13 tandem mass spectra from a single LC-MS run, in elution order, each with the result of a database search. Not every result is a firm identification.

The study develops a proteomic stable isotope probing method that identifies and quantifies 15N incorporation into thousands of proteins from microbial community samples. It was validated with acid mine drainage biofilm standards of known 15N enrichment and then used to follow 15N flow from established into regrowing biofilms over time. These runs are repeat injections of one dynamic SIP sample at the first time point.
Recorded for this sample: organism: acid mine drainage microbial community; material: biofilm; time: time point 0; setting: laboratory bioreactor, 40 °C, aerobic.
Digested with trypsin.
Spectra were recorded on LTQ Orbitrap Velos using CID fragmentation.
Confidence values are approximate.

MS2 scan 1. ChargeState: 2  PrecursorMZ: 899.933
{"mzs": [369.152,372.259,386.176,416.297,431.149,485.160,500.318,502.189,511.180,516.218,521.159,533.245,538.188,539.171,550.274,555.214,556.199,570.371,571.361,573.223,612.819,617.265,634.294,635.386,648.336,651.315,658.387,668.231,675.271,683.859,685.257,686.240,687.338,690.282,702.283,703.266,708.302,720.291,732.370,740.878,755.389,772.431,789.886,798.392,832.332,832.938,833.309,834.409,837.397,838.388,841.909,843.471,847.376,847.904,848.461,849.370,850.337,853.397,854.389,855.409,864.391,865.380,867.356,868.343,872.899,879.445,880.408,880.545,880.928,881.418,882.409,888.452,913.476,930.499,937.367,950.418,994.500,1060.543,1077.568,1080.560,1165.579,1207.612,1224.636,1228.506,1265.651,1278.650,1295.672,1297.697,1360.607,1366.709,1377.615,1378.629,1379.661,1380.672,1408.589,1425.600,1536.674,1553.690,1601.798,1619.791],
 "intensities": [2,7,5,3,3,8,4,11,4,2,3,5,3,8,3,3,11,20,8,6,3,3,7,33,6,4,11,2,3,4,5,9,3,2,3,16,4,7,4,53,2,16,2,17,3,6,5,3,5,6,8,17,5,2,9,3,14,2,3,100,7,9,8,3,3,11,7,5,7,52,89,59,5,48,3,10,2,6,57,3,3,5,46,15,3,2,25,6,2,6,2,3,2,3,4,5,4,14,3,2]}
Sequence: NSDNAAFFSANSAQKPK as its M+2 isotope, confident, 99%
Explained peaks: 372.259 (y3 +KPK); 500.318 (y4 +Q); 571.361 (y5 +A); 658.387 (y6 +S); 772.431 (y7 +N); 843.471 (y8 +A); 930.499 (y9 +S); 1077.568 (y10 +F); 1224.636 (y11 +F); 612.819 (y11++); 1295.672 (y12 +A); 648.336 (y12++); 1366.709 (y13 +A); 683.859 (y13++); 740.878 (y14++ +N); 798.392 (y15++ +D); 841.909 (y16++ +S); 431.149 (b4); 502.189 (b5 +A); 573.223 (b6 +A); 720.291 (b7 +F); 867.356 (b8 +F); 1425.600 (b14); 1553.690 (b15 +K); 913.476 (y9-NH3); 1060.543 (y10-NH3); 1207.612 (y11-NH3); 1278.650 (y12-NH3); 732.370 (y14-NH3++); 789.886 (y15-NH3++); 485.160 (b5-NH3); 555.214 (b6-H2O); 556.199 (b6-NH3); 702.283 (b7-H2O); 703.266 (b7-NH3); 850.337 (b8-NH3); 937.367 (b9-NH3); 1536.674 (b15-NH3)

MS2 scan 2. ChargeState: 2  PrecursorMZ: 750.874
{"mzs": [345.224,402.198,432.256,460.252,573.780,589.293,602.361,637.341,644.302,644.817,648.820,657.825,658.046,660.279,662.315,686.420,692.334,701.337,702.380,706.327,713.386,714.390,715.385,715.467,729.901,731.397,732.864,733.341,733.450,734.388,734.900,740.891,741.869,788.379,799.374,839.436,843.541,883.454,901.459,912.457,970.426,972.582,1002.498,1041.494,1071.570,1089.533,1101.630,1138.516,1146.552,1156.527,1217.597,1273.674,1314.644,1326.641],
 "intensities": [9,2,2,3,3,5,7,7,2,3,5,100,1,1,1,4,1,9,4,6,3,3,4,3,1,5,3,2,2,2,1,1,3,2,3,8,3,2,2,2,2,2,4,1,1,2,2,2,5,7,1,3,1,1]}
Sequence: VSPAGSYHIQ[Deamidated]DVAR, confident, 99%
Explained peaks: 345.224 (y3 +VAR); 460.252 (y4 +D); 589.293 (y5 +Q[Deamidated]); 702.380 (y6 +I); 839.436 (y7 +H); 1002.498 (y8 +Y); 1089.533 (y9 +S); 1146.552 (y10 +G); 573.780 (y10++); 1217.597 (y11 +A); 1314.644 (y12 +P); 657.825 (y12++); 701.337 (y13++ +S); 662.315 (b7); 799.374 (b8 +H); 912.457 (b9 +I); 1041.494 (b10 +Q[Deamidated]); 1156.527 (b11 +D); 1326.641 (b13 +VA); 648.820 (y12-H2O++); 692.334 (y13-H2O++); 644.302 (b7-H2O); 1138.516 (b11-H2O); 741.869 (p-H2O++)

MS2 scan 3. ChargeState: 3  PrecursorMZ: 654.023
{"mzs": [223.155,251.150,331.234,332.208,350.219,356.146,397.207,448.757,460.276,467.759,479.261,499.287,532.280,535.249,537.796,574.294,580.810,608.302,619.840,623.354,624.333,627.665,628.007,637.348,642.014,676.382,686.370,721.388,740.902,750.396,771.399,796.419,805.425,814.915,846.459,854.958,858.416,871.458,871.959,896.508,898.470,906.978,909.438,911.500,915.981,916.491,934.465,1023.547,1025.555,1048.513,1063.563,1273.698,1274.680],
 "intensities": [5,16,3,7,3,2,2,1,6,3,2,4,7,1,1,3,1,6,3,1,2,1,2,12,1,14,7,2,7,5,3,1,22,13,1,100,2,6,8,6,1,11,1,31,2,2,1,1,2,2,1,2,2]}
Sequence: HLVQ[Deamidated]ELGREPLPEELAK as its M+1 isotope, fairly confident, 90%
Explained peaks: 331.234 (y3 +LAK); 460.276 (y4 +E); 686.370 (y6 +PE); 896.508 (y8 +PL); 448.757 (y8++); 1025.555 (y9 +E); 619.840 (y11++ +GR); 676.382 (y12++ +L); 740.902 (y13++ +E); 805.425 (y14++ +Q[Deamidated]); 854.958 (y15++ +V); 911.500 (y16++ +L); 251.150 (b2 +HL); 350.219 (b3 +V); 479.261 (b4 +Q[Deamidated]); 608.302 (b5 +E); 721.388 (b6 +L); 467.759 (b8++ +GR); 532.280 (b9++ +E); 580.810 (b10++ +P); 1273.698 (b11 +L); 637.348 (b11++); 750.396 (b13++ +PE); 814.915 (b14++ +E); 871.458 (b15++ +L); 906.978 (b16++ +A); 796.419 (y14-H2O++); 332.208 (b3-H2O); 916.491 (b8-H2O); 898.470 (b16-NH3++); 223.155 (a2); 356.146 (PEE internal); 871.959 (b15++ isotope)

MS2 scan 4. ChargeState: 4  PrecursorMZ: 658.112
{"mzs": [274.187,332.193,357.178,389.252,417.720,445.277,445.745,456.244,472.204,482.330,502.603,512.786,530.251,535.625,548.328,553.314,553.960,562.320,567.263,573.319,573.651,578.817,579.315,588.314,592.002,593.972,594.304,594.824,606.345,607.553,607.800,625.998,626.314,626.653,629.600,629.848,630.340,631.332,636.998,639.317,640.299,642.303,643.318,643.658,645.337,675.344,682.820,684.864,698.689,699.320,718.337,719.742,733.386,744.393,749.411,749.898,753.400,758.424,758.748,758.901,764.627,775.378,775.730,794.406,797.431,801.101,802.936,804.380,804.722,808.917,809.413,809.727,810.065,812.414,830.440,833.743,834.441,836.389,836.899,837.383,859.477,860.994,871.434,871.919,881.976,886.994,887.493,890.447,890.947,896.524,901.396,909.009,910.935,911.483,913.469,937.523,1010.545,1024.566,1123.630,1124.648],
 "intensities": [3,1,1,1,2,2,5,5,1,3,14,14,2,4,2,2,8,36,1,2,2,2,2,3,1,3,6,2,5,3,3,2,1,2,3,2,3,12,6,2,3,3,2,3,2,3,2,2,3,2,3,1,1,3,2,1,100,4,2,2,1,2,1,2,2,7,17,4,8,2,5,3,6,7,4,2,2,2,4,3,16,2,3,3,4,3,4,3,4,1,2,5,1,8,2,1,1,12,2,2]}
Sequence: GGIEDGIGIVLVPTQNVTEFKEGKK as its M+1 isotope, fairly confident, 90%
Explained peaks: 753.400 (y13++); 502.603 (y13+++); 802.936 (y14++ +V); 535.625 (y14+++); 859.477 (y15++ +L); 573.319 (y15+++); 909.009 (y16++ +V); 606.345 (y16+++); 719.742 (y20+++); 801.101 (y22+++ +ED); 357.178 (b4); 472.204 (b5 +D); 642.303 (b7 +GI); 812.414 (b9 +GI); 911.483 (b10 +V); 1024.566 (b11 +L); 1123.630 (b12 +V); 645.337 (y11-H2O++); 744.393 (y13-H2O++); 794.406 (b9-H2O); 573.651 (y15+++ isotope)

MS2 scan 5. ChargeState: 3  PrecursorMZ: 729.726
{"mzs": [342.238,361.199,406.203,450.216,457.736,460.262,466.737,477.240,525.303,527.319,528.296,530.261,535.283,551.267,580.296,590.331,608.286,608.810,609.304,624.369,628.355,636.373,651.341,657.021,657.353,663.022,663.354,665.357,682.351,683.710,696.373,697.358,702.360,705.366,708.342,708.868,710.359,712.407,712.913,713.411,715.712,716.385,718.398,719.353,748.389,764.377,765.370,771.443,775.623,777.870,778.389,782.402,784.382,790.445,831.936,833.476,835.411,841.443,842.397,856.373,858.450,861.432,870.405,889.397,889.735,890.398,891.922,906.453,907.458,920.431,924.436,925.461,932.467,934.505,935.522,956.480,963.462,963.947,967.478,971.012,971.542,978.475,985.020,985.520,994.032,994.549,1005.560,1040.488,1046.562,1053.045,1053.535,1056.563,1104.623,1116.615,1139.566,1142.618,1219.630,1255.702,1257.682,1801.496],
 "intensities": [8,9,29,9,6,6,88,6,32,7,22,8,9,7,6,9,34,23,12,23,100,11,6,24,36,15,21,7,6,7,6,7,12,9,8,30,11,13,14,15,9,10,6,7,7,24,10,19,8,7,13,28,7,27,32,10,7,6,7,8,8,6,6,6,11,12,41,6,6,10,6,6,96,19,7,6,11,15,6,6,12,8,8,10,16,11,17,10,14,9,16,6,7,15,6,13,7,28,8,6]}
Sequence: LSPGGIVFSLGNLPAGVGTSQ[Deamidated]SK, fairly confident, 95%
Explained peaks: 450.216 (y4); 551.267 (y5 +T); 608.286 (y6 +G); 764.377 (y8 +GV); 835.411 (y9 +A); 932.467 (y10 +P); 466.737 (y10++); 580.296 (y12++ +NL); 608.810 (y13++ +G); 665.357 (y14++ +L); 708.868 (y15++ +S); 782.402 (y16++ +F); 831.936 (y17++ +V); 994.032 (y21++); 663.022 (y21+++); 525.303 (b6); 624.369 (b7 +V); 771.443 (b8 +F); 1142.618 (b12); 1255.702 (b13 +L); 457.736 (y10-H2O++); 985.020 (y21-H2O++); 985.520 (y21-NH3++); 663.354 (y21+++ isotope)

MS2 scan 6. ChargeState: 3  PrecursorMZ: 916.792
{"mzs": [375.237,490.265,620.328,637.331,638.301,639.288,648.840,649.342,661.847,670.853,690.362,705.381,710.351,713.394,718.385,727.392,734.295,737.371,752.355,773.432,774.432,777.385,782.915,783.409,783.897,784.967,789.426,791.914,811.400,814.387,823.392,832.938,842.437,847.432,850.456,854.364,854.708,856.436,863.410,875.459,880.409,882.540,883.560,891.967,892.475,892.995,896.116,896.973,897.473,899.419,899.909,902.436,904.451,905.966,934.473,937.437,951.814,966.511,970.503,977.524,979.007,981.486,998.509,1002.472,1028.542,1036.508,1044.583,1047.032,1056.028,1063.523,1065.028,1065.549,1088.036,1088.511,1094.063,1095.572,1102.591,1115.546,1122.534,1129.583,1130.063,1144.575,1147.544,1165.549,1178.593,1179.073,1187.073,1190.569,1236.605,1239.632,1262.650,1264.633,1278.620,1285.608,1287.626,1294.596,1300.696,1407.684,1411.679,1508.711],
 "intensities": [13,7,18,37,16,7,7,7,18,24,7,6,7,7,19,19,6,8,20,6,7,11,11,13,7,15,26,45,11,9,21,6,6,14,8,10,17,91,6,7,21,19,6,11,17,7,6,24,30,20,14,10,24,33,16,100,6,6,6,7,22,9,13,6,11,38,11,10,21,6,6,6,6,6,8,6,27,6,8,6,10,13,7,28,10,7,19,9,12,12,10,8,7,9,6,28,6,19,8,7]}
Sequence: LRFGIGELTDHTLEEVGQDFDVTR as its M+1 isotope, confident, 99%
Explained peaks: 375.237 (y3 +VTR); 490.265 (y4 +D); 637.331 (y5 +F); 752.355 (y6 +D); 880.409 (y7 +Q); 937.437 (y8 +G); 1036.508 (y9 +V); 1165.549 (y10 +E); 1294.596 (y11 +E); 1407.684 (y12 +L); 1508.711 (y13 +T); 823.392 (y14++ +H); 773.432 (b7); 1102.591 (b10 +LTD); 1239.632 (b11 +H); 620.328 (b11++); 670.853 (b12++ +T); 727.392 (b13++ +L); 791.914 (b14++ +E); 856.436 (b15++ +E); 905.966 (b16++ +V); 934.473 (b17++ +G); 998.509 (b18++ +Q); 1056.028 (b19++ +D); 1187.073 (b21++ +FD); 1236.605 (b22++ +V); 1147.544 (y10-H2O); 639.288 (y11-NH3++); 814.387 (y14-H2O++); 661.847 (b12-H2O++); 718.385 (b13-H2O++); 782.915 (b14-H2O++); 783.409 (b14-NH3++); 847.432 (b15-H2O++); 896.973 (b16-H2O++); 1047.032 (b19-H2O++); 1278.620 (b23-NH3++); 774.432 (b7 isotope); 897.473 (b16-H2O++ isotope)

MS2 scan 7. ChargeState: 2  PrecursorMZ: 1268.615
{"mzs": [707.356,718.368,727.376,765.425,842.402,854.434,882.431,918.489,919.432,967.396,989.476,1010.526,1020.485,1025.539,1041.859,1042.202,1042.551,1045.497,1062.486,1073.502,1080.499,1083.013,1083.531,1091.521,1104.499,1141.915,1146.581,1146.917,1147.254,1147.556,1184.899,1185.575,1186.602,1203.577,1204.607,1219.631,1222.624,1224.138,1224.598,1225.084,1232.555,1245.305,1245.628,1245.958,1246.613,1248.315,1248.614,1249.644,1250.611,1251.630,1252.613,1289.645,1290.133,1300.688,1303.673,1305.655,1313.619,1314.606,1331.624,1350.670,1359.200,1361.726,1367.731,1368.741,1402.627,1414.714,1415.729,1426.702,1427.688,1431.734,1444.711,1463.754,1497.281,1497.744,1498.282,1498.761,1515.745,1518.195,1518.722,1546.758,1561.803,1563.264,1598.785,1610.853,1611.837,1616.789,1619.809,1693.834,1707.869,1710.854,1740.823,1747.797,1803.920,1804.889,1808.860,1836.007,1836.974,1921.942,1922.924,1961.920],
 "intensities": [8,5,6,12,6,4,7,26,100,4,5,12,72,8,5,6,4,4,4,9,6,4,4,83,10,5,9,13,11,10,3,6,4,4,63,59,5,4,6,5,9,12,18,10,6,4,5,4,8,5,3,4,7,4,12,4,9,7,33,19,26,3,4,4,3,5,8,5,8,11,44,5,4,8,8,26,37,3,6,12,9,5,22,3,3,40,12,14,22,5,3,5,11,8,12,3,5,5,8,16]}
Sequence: IQEGWLDFDQVIATPDMMAAVGK as its M+1 isotope, confident, 99%
Explained peaks: 707.356 (y7); 919.432 (y9 +PD); 1020.485 (y10 +T); 1091.521 (y11 +A); 1204.607 (y12 +I); 1303.673 (y13 +V); 1431.734 (y14 +Q); 1546.758 (y15 +D); 1693.834 (y16 +F); 1808.860 (y17 +D); 1921.942 (y18 +L); 1083.013 (y20++ +GW); 727.376 (b6); 842.402 (b7 +D); 989.476 (b8 +F); 1104.499 (b9 +D); 1232.555 (b10 +Q); 1331.624 (b11 +V); 1444.711 (b12 +I); 1515.745 (b13 +A); 1616.789 (b14 +T); 1073.502 (y11-H2O); 1186.602 (y12-H2O); 1414.714 (y14-NH3); 1313.619 (b11-H2O); 1314.606 (b11-NH3); 1426.702 (b12-H2O); 1427.688 (b12-NH3); 1497.744 (b13-H2O); 1598.785 (b14-H2O); 1415.729 (y14-NH3 isotope)

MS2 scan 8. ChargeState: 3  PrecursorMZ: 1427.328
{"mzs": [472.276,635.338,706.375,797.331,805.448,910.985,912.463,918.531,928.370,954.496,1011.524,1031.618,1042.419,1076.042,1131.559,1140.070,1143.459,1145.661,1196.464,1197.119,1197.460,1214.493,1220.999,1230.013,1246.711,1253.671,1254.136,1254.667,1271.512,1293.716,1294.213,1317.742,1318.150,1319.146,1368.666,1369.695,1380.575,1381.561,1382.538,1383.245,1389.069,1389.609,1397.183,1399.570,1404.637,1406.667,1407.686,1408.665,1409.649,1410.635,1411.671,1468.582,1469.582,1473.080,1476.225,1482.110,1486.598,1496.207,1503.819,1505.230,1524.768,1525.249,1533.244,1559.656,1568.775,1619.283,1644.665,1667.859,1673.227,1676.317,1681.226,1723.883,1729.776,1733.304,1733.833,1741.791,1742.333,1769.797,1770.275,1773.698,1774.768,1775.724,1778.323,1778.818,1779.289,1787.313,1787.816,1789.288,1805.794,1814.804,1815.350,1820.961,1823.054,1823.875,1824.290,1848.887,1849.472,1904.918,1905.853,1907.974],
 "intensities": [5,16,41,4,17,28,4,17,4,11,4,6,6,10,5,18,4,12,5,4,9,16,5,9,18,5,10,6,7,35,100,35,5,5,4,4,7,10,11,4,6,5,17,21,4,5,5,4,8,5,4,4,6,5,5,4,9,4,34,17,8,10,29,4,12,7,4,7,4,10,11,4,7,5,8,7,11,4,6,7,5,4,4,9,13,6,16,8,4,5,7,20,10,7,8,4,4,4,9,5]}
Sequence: YTGMMNVMNTAGGASGTQN[Deamidated]IQENSPGYWATNLLVAYDLPK as its M+1 isotope, fairly confident, 90%
Explained peaks: 472.276 (y4); 635.338 (y5 +Y); 706.375 (y6 +A); 805.448 (y7 +V); 918.531 (y8 +L); 1031.618 (y9 +L); 1145.661 (y10 +N); 1246.711 (y11 +T); 1317.742 (y12 +A); 1503.819 (y13 +W); 1723.883 (y15 +GY); 1820.961 (y16 +P); 910.985 (y16++); 1907.974 (y17 +S); 954.496 (y17++); 1011.524 (y18++ +N); 1076.042 (y19++ +E); 1140.070 (y20++ +Q); 1254.136 (y22++ +N[Deamidated]I); 1318.150 (y23++ +Q); 1368.666 (y24++ +T); 1397.183 (y25++ +G); 1476.225 (y27++ +AS); 1533.244 (y29++ +GG); 1568.775 (y30++ +A); 1619.283 (y31++ +T); 1676.317 (y32++ +N); 797.331 (b7); 928.370 (b8 +M); 1042.419 (b9 +N); 1143.459 (b10 +T); 1214.493 (b11 +A); 1271.512 (b12 +G); 1399.570 (b14 +GA); 1486.598 (b15 +S); 1644.665 (b17 +GT); 1131.559 (y20-NH3++); 1496.207 (y28-NH3++); 1733.304 (y33-NH3++); 1904.918 (y36-H2O++); 1197.460 (b11-NH3); 1381.561 (b14-H2O); 1382.538 (b14-NH3); 1468.582 (b15-H2O); 1469.582 (b15-NH3)

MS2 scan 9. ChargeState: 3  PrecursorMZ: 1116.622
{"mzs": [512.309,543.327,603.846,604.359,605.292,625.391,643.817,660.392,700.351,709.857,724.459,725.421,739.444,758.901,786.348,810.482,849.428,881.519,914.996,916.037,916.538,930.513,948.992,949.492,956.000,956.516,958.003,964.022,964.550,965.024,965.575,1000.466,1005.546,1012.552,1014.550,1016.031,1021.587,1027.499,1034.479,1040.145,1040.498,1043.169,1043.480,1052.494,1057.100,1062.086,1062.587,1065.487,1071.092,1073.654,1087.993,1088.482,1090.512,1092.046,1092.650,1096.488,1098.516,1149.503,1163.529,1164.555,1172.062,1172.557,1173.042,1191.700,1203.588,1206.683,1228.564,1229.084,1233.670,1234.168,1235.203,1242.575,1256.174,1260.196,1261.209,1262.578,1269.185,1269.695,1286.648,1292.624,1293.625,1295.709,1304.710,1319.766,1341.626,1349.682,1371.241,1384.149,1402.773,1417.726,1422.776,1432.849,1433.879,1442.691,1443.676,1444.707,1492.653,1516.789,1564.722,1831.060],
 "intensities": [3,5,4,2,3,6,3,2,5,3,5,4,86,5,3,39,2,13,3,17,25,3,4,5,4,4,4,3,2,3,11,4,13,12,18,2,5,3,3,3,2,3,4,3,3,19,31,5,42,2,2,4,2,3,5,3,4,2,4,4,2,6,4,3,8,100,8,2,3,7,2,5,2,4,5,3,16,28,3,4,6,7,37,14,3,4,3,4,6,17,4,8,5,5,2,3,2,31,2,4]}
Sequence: ALADEFEKEGITIVPSTLLLPDLAAPVGPLTR as its M+1 isotope, fairly confident, 90%
Explained peaks: 543.327 (y5); 739.444 (y7 +PV); 810.482 (y8 +A); 881.519 (y9 +A); 1206.683 (y12 +PDL); 603.846 (y12++); 1319.766 (y13 +L); 660.392 (y13++); 1432.849 (y14 +L); 1831.060 (y18); 916.037 (y18++); 965.575 (y19++ +V); 1090.512 (b10); 1203.588 (b11 +I); 1417.726 (b13 +TI); 1516.789 (b14 +V); 758.901 (b14++); 958.003 (b18++); 1014.550 (b19++ +L); 1071.092 (b20++ +L); 1233.670 (b23++ +PDL); 1269.185 (b24++ +A); 1304.710 (b25++ +A); 1402.773 (b27++ +PV); 643.817 (b12-H2O++); 700.351 (b13-H2O++); 948.992 (b18-H2O++); 949.492 (b18-NH3++); 1005.546 (b19-H2O++); 1062.086 (b20-H2O++); 1062.587 (b20-NH3++); 1260.196 (b24-H2O++); 1295.709 (b25-H2O++); 1422.776 (b28-NH3++); 512.309 (PSTLL internal); 625.391 (PSTLLL internal); 916.538 (y18++ isotope); 1234.168 (b23++ isotope); 1269.695 (b24++ isotope)

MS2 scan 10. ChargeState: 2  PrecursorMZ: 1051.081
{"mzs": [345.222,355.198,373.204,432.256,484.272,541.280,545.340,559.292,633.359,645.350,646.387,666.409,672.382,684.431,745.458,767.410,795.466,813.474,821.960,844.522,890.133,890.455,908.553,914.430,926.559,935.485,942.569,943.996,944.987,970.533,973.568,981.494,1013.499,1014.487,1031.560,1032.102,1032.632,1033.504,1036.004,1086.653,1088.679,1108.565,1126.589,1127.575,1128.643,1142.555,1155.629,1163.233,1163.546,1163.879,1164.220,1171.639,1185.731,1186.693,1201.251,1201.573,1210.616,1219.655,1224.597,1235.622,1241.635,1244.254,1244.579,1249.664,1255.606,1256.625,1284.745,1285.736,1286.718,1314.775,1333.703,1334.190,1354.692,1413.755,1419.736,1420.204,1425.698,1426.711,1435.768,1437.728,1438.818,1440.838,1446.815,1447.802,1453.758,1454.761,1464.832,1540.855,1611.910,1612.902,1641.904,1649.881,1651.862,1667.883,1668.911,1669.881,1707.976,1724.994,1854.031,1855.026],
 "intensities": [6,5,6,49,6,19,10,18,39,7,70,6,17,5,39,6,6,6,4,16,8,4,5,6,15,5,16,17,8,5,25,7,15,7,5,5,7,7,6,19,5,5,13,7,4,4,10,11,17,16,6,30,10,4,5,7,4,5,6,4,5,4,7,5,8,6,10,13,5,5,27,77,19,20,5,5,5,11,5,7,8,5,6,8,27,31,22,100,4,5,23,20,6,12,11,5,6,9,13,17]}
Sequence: VLGGMTPEQ[Deamidated]VIEVVTISGLR as its M+2 isotope, fairly confident, 90%
Explained peaks: 345.222 (y3 +GLR); 432.256 (y4 +S); 545.340 (y5 +I); 646.387 (y6 +T); 745.458 (y7 +V); 844.522 (y8 +V); 973.568 (y9 +E); 1086.653 (y10 +I); 1185.731 (y11 +V); 1314.775 (y12 +Q[Deamidated]); 1540.855 (y14 +PE); 1641.904 (y15 +T); 943.996 (y18++ +GGM); 559.292 (b6); 914.430 (b9 +PEQ[Deamidated]); 1013.499 (b10 +V); 1126.589 (b11 +I); 1354.692 (b13 +EV); 1453.758 (b14 +V); 1667.883 (b16 +TI); 935.485 (y18-NH3++); 541.280 (b6-H2O); 1108.565 (b11-H2O); 1649.881 (b16-H2O); 1454.761 (b14 isotope)

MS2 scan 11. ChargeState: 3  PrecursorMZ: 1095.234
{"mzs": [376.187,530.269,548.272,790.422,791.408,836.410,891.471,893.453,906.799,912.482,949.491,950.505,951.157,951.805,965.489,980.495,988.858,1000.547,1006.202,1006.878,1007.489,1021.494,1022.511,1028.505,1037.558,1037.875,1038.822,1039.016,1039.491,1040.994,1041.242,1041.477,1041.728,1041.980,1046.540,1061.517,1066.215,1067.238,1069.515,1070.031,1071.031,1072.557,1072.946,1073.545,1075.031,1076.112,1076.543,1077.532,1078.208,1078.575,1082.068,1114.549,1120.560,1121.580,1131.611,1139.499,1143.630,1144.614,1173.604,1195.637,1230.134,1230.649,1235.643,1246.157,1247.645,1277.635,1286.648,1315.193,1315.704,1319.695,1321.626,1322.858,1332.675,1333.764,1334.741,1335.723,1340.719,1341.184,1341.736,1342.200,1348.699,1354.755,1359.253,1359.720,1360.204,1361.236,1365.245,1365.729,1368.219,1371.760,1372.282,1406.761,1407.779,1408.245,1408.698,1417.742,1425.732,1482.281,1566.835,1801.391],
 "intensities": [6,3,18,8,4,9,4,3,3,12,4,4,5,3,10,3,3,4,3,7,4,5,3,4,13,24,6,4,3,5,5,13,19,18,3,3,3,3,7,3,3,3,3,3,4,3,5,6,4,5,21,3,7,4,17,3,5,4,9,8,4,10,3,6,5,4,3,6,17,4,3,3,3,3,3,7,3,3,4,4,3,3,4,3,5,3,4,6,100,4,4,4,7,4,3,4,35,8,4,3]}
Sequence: TAFLDPFTQVPTLSLICNIKDPITGESYAK as its M+1 isotope, fairly confident, 90%
Explained peaks: 965.489 (y9); 1082.068 (y20++); 1131.611 (y21++ +V); 1195.637 (y22++ +Q); 1246.157 (y23++ +T); 1319.695 (y24++ +F); 1368.219 (y25++ +P); 1425.732 (y26++ +D); 1482.281 (y27++ +L); 548.272 (b5); 893.453 (b8 +PFT); 1021.494 (b9 +Q); 1120.560 (b10 +V); 1315.193 (b24++); 1408.245 (b26++ +GE); 1417.742 (y13-H2O); 1073.545 (y20-NH3++); 1359.720 (y25-NH3++); 530.269 (b5-H2O); 376.187 (FLD internal); 1315.704 (b24++ isotope)

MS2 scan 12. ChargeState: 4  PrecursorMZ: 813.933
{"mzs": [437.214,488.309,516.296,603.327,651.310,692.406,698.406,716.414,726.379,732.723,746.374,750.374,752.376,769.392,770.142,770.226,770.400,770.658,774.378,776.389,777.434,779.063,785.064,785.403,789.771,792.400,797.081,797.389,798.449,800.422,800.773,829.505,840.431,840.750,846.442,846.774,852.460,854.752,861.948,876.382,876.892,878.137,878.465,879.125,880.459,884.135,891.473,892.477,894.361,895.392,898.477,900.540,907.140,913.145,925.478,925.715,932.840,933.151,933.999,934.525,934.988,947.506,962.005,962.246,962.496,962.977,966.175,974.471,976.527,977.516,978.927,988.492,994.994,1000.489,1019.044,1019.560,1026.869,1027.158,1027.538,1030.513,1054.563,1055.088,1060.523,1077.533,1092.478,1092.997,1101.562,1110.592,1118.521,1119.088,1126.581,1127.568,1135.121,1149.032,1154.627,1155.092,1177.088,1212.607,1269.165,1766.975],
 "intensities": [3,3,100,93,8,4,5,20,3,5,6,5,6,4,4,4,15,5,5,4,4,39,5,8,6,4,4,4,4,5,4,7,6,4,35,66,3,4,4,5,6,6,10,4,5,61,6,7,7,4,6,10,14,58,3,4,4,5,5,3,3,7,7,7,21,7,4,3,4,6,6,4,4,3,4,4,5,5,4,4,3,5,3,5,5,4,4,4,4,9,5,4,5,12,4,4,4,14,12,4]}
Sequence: AVADRAPLKGQ[Deamidated]ELTSEEVADATVALLSPLMR, doubtful, 35%
Explained peaks: 516.296 (y4); 603.327 (y5 +S); 716.414 (y6 +L); 829.505 (y7 +L); 900.540 (y8 +A); 966.175 (y27+++); 1127.568 (b22++); 1177.088 (b23++ +V); 785.064 (b23+++); 1212.607 (b24++ +A); 1269.165 (b25++ +L); 846.442 (b25+++); 884.135 (b26+++ +L); 913.145 (b27+++ +S); 1026.869 (b30+++ +PLM); 698.406 (y6-H2O); 892.477 (y17-H2O++); 777.434 (b8-NH3); 785.403 (b23+++ isotope); 846.774 (b25+++ isotope)

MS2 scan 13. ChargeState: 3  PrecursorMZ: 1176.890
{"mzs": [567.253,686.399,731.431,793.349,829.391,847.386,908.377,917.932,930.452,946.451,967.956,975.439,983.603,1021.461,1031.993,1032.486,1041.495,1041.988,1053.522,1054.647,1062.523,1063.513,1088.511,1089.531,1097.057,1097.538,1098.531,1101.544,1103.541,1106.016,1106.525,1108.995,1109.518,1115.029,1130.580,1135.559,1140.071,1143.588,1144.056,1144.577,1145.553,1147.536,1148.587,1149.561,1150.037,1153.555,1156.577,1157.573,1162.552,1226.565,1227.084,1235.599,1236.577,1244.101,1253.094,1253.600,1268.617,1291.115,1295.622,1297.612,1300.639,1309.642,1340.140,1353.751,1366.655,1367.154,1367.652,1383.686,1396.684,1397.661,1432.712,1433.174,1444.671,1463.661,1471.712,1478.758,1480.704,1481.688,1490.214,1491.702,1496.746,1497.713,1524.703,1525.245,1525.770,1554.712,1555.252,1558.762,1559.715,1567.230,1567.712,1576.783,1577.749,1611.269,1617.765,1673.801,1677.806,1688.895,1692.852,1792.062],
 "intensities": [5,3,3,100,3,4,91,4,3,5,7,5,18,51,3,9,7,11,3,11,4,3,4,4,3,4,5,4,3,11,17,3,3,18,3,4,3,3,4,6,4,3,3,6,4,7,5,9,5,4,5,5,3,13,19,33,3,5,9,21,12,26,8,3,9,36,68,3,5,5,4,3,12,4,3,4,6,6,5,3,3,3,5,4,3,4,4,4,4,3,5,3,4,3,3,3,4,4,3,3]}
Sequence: SMSLEDAIVQM[Oxidation]ELLDKDFFLYLDPESSSMR as its M+3 isotope, confident, 99%
Explained peaks: 567.253 (y5); 793.349 (y7 +PE); 908.377 (y8 +D); 1021.461 (y9 +L); 1297.612 (y11 +LY); 1444.671 (y12 +F); 917.932 (y15++ +KDF); 975.439 (y16++ +D); 1031.993 (y17++ +L); 1226.565 (y20++ +M[Oxidation]EL); 1340.140 (y22++ +VQ); 1396.684 (y23++ +I); 847.386 (b8); 946.451 (b9 +V); 1463.661 (b13); 1576.783 (b14 +L); 967.956 (b17++ +DKD); 1041.495 (b18++ +F); 1115.029 (b19++ +F); 1253.094 (b21++ +LY); 1309.642 (b22++ +L); 1367.154 (b23++ +D); 1567.230 (b27++); 1144.056 (y19-H2O++); 1480.704 (y25-H2O++); 829.391 (b8-H2O); 1558.762 (b14-H2O); 1559.715 (b14-NH3); 1673.801 (b15-H2O); 1032.486 (b18-H2O++); 1106.016 (b19-H2O++); 1106.525 (b19-NH3++); 1162.552 (b20-H2O++); 1244.101 (b21-H2O++); 1300.639 (b22-H2O++); 1471.712 (b25-NH3++); 1041.988 (b18++ isotope); 1253.600 (b21++ isotope); 1367.652 (b23++ isotope)